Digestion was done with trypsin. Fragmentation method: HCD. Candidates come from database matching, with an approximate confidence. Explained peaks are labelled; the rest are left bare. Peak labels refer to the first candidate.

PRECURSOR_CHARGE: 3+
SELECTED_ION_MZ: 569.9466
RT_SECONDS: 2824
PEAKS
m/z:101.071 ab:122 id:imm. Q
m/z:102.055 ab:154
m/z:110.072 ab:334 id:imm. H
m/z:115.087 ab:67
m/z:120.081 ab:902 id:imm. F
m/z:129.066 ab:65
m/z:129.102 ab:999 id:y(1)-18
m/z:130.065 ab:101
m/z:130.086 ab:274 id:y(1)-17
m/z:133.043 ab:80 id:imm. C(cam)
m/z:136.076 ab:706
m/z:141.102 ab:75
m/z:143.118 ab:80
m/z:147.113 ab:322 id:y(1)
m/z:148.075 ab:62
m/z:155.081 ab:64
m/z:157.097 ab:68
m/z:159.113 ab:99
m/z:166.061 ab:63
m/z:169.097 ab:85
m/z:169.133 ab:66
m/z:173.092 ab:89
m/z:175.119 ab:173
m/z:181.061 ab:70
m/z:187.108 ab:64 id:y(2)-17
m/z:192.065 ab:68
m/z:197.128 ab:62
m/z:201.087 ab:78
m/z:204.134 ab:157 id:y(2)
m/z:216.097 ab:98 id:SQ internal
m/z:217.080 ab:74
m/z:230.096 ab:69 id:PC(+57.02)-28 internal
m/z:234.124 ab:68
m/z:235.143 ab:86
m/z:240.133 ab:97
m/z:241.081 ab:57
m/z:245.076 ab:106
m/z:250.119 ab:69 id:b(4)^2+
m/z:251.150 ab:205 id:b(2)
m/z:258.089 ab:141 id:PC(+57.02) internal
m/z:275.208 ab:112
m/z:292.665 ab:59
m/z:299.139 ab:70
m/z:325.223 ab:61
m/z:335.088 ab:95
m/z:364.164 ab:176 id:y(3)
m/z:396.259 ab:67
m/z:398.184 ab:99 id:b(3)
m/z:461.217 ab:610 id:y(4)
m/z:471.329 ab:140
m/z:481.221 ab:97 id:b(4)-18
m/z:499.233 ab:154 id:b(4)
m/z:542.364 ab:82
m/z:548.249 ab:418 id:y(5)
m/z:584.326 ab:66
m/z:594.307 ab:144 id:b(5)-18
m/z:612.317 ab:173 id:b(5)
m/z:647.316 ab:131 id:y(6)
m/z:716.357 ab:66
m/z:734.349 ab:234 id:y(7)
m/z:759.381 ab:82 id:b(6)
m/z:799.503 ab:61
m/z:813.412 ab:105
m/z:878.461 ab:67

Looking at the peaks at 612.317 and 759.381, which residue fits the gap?
The distance between the peaks is 147.064, which fits the residue mass of phenylalanine (F), 147.068.

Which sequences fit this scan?
LHM(+15.99)TIFSQSVSPC(+57.02)GK
Conf.: 0.99

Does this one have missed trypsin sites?
Missed sites: 0.

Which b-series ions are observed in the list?
b2, b3, b4, b5 and b6.